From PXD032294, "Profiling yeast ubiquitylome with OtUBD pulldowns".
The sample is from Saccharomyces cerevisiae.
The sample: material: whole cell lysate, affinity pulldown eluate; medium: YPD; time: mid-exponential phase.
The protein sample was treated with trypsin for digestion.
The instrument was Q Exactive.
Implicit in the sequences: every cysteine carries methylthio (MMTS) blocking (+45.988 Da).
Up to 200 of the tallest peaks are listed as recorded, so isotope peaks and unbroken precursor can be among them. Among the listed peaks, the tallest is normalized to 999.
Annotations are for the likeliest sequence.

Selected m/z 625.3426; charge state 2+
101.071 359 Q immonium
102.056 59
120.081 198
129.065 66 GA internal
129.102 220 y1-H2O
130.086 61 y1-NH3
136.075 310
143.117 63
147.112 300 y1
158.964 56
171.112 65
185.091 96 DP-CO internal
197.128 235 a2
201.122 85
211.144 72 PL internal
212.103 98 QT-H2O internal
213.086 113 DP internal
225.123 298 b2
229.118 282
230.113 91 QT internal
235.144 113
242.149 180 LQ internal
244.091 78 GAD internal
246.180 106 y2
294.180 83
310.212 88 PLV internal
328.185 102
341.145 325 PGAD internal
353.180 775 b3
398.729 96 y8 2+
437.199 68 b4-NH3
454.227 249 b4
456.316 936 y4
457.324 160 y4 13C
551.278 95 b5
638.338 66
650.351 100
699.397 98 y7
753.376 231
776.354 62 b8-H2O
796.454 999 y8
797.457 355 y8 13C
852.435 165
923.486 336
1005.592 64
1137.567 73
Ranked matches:
1. (-17.03)-QLQTPGADPLVK, 0.99
Elemental formula: C56H92N14O18; Matched intensity: 73%; Bonds covered: 7 of 11; Protein's organism: Saccharomyces cerevisiae; Measured neutral mass: 1248.671 Da; Order not fixed by the main ion series: Q1-L2, G6-D8, P9-L10